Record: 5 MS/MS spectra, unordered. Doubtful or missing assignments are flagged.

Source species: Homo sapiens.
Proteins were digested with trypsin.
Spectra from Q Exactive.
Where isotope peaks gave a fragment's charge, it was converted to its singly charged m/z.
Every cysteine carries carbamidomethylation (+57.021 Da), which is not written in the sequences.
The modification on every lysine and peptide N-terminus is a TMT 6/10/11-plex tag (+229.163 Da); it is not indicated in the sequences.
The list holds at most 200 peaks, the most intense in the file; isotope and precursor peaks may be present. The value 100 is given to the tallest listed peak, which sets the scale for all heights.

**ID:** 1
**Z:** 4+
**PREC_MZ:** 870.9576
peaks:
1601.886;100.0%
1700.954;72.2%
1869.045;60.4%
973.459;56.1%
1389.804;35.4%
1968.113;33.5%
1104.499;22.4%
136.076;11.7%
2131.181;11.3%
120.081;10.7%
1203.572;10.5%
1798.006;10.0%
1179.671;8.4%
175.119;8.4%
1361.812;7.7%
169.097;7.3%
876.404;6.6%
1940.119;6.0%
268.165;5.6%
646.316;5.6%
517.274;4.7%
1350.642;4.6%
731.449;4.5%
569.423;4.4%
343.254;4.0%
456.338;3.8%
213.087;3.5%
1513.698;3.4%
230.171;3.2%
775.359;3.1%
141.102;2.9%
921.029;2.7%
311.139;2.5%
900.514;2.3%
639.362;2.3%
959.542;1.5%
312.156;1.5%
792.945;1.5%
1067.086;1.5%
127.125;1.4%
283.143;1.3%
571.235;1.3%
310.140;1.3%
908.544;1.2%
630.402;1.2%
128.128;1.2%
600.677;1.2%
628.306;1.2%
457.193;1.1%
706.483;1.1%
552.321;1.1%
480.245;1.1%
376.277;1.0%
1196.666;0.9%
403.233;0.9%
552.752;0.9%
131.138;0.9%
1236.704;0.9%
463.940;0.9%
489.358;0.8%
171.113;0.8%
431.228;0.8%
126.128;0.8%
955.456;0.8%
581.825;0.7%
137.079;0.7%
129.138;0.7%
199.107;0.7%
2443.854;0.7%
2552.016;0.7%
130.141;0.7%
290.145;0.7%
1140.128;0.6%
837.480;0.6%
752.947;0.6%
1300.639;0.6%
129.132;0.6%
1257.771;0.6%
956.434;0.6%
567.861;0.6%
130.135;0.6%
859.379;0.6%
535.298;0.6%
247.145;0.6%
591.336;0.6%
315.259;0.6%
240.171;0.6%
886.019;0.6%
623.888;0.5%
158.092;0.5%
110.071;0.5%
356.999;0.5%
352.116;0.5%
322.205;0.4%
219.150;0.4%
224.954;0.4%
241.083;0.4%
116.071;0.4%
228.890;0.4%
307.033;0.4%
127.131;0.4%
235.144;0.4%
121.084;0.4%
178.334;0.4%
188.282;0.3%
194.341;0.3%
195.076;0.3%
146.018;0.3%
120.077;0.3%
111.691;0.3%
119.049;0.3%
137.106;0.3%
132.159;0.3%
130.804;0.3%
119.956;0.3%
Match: LLLWGY[+79.9663]QLSQPDAASRLDTEELRLVER (very low, 20%); alternatively LLLWGYQLS[+79.9663]QPDAASRLDTEELRLVER (very low, 5%)
Annotation under the best match:
imm. Y	136.076
y1	175.119
b3	569.423
b1	343.254
b2	456.338
intact tag	230.171
tag reporter	127.125
tag reporter	128.128
y3	403.233
tag reporter	131.138
tag reporter	126.128
imm. Y isotope	137.079
tag reporter	129.138
tag reporter	130.141
tag reporter	129.132
tag reporter	130.135
a1	315.259
y1-NH3	158.092
tag reporter	127.131

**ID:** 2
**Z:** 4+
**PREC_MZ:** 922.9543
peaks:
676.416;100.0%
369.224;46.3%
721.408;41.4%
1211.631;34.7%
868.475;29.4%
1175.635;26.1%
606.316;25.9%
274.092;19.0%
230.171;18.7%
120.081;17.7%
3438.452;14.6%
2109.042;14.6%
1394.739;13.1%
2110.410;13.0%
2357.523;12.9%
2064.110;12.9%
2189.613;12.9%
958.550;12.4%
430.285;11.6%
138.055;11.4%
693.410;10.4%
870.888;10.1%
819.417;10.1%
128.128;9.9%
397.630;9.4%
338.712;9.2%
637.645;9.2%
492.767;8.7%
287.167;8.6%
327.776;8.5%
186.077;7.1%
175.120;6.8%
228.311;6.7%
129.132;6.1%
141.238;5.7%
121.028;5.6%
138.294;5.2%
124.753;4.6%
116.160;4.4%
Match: LSYGAFTNQIFVSTSTDSPTS[+79.9663]PTTEAPPLPPR (very low, 30%); alternatively LSYGAFTNQIFVSTSTDS[+79.9663]PTSPTTEAPPLPPR (very low, 25%); alternatively LSYGAFTNQIFVS[+79.9663]TSTDSPTSPTTEAPPLPPR (very low, 5%); alternatively LSYGAFTNQIFVSTS[+79.9663]TDSPTSPTTEAPPLPPR (very low, 5%)
Annotation under the best match:
y6	676.416
y3	369.224
b5	721.408
b9	1211.631
b6	868.475
y11	1175.635
intact tag	230.171
imm. F	120.081
b2	430.285
a5	693.410
tag reporter	128.128
y6++	338.712
y1	175.120
tag reporter	129.132

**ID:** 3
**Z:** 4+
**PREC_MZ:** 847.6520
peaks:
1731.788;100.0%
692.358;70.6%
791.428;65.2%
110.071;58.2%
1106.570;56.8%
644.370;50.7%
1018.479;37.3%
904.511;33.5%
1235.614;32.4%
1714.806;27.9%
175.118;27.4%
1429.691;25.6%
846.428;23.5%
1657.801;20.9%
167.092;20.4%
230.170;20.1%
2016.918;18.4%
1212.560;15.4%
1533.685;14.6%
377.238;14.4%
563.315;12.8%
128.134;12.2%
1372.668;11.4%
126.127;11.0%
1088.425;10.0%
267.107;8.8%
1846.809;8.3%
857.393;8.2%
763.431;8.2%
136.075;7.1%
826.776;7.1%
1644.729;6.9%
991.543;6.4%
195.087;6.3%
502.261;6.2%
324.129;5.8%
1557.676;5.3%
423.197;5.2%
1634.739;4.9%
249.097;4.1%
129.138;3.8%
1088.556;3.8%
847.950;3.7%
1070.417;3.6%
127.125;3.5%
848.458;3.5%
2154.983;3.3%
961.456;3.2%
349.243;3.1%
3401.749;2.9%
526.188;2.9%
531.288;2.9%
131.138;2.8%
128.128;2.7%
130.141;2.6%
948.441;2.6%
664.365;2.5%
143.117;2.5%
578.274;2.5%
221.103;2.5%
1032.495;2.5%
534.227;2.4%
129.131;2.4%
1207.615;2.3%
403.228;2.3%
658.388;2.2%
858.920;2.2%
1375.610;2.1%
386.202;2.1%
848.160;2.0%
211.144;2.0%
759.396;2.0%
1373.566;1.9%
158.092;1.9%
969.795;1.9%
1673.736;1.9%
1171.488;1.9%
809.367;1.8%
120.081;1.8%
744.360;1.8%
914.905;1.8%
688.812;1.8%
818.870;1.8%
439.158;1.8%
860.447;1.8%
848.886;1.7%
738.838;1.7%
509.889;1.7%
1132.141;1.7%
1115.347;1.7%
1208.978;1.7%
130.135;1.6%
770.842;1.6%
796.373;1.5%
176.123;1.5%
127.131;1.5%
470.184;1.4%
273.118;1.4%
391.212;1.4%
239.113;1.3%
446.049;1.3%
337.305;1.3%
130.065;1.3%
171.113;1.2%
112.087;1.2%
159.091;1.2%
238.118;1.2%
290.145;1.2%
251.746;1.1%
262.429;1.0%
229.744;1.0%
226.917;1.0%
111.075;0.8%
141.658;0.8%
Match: FRMVY[+79.9663]NLTYNTMATHEDVDTTMLRR (low, 45%); alternatively FRMVYNLTYNTMAT[+79.9663]HEDVDTTMLRR (very low, 15%); alternatively FRMVYNLTYNT[+79.9663]MATHEDVDTTMLRR (very low, 10%); alternatively FRMVYNLTY[+79.9663]NTMATHEDVDTTMLRR (very low, 10%)
Protein match: Sestrin-3 (SESN3, P58005)
Annotation under the best match:
imm. H	110.071
y9	1106.570
y17-H2O++	1018.479
y10	1235.614
y1	175.118
y14-H2O	1657.801
intact tag	230.170
b1	377.238
tag reporter	128.134
y11	1372.668
tag reporter	126.127
imm. Y	136.075
y8	991.543
tag reporter	129.138
y9-H2O	1088.556
tag reporter	127.125
y18	2154.983
a1	349.243
tag reporter	131.138
tag reporter	128.128
tag reporter	130.141
tag reporter	129.131
y5-H2O	658.388
y1-NH3	158.092
imm. F	120.081
tag reporter	130.135
y1 isotope	176.123
tag reporter	127.131
imm. R-NH3	112.087
imm. H isotope	111.075

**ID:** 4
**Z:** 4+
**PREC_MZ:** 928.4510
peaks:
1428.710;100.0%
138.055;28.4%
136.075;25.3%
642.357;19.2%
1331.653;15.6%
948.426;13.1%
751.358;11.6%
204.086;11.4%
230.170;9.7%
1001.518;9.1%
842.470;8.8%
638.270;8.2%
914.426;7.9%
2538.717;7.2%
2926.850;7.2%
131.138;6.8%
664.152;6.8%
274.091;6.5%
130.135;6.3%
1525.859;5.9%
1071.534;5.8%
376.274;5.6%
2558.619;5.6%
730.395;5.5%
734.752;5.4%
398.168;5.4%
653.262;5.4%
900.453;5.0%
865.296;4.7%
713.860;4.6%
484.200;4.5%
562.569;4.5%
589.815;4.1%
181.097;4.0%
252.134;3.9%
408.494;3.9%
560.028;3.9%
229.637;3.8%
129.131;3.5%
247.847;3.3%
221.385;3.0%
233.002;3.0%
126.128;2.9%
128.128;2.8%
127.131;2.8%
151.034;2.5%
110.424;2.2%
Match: SS[+79.9663]PGLYTSPGQDSLQPTAVSPPYGGDISPVSPSR (medium, 70%); alternatively S[+79.9663]SPGLYTSPGQDSLQPTAVSPPYGGDISPVSPSR (very low, 20%)
Protein match: Synaptopodin (SYNPO, Q8N3V7)
Annotation under the best match:
y14	1428.710
imm. Y	136.075
y6	642.357
y13	1331.653
b5	751.358
intact tag	230.170
y8	842.470
b4	638.270
b6	914.426
tag reporter	131.138
tag reporter	130.135
y11	1071.534
internal-PGQD	398.168
b2	484.200
tag reporter	129.131
tag reporter	126.128
tag reporter	128.128
tag reporter	127.131

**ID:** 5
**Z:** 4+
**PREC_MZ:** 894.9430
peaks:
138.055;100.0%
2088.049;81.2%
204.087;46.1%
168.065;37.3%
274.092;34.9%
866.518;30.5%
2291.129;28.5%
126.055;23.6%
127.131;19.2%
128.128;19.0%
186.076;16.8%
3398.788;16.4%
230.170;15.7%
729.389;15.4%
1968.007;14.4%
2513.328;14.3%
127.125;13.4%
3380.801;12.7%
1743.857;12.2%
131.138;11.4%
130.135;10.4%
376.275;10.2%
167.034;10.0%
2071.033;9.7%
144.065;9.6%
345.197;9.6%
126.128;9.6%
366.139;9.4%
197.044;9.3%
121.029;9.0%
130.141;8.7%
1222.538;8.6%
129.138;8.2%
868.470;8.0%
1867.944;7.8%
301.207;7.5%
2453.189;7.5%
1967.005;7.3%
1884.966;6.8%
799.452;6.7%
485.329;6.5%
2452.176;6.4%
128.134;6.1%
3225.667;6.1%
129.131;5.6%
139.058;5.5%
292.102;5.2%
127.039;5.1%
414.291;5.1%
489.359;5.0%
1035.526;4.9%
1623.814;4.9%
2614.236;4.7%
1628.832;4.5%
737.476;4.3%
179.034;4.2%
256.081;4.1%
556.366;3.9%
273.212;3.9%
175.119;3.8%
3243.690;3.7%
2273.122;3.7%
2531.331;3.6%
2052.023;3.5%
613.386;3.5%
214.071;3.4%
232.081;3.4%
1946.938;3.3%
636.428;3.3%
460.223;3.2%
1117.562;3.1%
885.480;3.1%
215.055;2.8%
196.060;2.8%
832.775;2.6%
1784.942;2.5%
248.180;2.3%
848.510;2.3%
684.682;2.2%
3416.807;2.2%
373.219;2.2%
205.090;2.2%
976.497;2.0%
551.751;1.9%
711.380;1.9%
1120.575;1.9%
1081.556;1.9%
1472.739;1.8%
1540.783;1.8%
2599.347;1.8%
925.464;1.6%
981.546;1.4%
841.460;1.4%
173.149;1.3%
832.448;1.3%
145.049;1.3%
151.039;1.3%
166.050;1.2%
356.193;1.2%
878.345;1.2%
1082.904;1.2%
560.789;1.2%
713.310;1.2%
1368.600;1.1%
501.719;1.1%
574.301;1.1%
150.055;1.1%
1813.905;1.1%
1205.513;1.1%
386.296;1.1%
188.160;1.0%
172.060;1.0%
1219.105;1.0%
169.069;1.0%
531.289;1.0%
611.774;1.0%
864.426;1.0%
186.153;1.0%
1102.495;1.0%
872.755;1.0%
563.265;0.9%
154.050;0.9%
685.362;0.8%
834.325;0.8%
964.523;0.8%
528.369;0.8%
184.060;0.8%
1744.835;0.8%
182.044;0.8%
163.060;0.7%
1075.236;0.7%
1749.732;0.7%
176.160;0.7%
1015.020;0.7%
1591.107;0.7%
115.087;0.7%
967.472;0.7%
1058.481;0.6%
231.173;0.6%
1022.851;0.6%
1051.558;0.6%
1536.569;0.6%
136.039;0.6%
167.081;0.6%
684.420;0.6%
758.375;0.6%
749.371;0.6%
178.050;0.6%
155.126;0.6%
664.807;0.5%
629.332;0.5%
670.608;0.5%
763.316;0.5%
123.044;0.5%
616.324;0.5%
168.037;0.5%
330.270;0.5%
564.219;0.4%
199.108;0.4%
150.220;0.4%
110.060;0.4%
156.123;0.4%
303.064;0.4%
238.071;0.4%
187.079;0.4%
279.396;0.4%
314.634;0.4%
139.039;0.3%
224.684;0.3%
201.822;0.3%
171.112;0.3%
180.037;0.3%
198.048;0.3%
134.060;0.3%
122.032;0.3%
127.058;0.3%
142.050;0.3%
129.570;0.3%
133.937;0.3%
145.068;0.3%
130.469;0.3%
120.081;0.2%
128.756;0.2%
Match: ALAAGADS[+79.9663]PKTEEARPSPAPGPGT[+79.9663]PTGTPTR (fairly high, 85%)
Intensity explained: 21%
Protein match: TBC1 domain family member 10B (TBC1D10B, Q4KMP7)
Stretches of unproven order: S8-T24, P25-T26, G27-T28, P29-T30
Annotation:
tag reporter	127.131
tag reporter	128.128
intact tag	230.170
y7	729.389
tag reporter	127.125
tag reporter	131.138
tag reporter	130.135
tag reporter	126.128
tag reporter	130.141
tag reporter	129.138
b8-H3PO4	868.470
b1	301.207
b7	799.452
b3	485.329
tag reporter	128.134
tag reporter	129.131
b2	414.291
b4	556.366
a1	273.212
y1	175.119
b5	613.386
y3	373.219
y7-H2O	711.380
y12-H3PO4	1120.575
y16-H3PO4	1472.739
b13-H3PO4++	841.460
y3-NH3	356.193
y12-H3PO4++	560.789
a2	386.296
y5	531.289
a4	528.369
intact tag isotope	231.173
b6	684.420